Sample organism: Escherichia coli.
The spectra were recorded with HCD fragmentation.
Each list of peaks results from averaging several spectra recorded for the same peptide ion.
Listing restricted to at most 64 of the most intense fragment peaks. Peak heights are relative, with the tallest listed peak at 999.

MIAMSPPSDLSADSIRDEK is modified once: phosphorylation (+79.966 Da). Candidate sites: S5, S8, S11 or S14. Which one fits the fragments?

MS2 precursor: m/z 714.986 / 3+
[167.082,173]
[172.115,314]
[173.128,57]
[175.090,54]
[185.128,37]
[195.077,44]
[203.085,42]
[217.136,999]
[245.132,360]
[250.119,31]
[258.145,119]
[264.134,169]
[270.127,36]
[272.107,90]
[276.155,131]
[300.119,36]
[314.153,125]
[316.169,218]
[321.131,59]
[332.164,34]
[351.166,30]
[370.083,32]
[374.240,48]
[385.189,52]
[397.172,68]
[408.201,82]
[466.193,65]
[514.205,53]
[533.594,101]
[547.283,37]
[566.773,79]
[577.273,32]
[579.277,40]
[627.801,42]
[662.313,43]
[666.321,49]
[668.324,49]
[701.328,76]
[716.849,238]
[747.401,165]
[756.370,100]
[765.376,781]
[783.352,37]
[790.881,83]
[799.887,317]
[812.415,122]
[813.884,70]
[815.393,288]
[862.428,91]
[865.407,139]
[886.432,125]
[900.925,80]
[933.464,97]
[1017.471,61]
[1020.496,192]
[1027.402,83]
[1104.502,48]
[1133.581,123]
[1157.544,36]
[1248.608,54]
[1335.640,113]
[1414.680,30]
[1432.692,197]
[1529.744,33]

Checked against y13++ at 716.849, y14++ at 765.376 and y13+ at 1432.692: S5 fits, no fit for S8. The fragment evidence, y13++ at 716.849, y14++ at 765.376 and y13+ at 1432.692, agrees with S5 but not with S11. The signal assigned to y13++ at 716.849, y14++ at 765.376 and y13+ at 1432.692 is compatible with S5 and not with S14. Result: site S5, MIAMS(ph)PPSDLSADSIRDEK.

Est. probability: 0.99
Peak labels: 175.090 = internal AM-CO, 185.128 = internal IA, 203.085 = internal AM, 217.136 = a2+, 245.132 = b2+, 258.145 = y2-H2O+, 276.155 = y2+, 300.119 = internal PSD, 316.169 = b3+, 370.083 = internal AMS(ph), 397.172 = internal PPSD, 547.283 = y4+, 668.324 = y12++, 716.849 = y13++, 747.401 = y6+, 756.370 = y14-H2O++, 765.376 = y14++, 799.887 = y15-H3PO4++, 862.428 = y7+, 865.407 = y16-H3PO4++, 900.925 = y17-H3PO4++, 933.464 = y8+, 1020.496 = y9+, 1133.581 = y10+, 1248.608 = y11+, 1335.640 = y12+, 1414.680 = y13-H2O+, 1432.692 = y13+, 1529.744 = y14+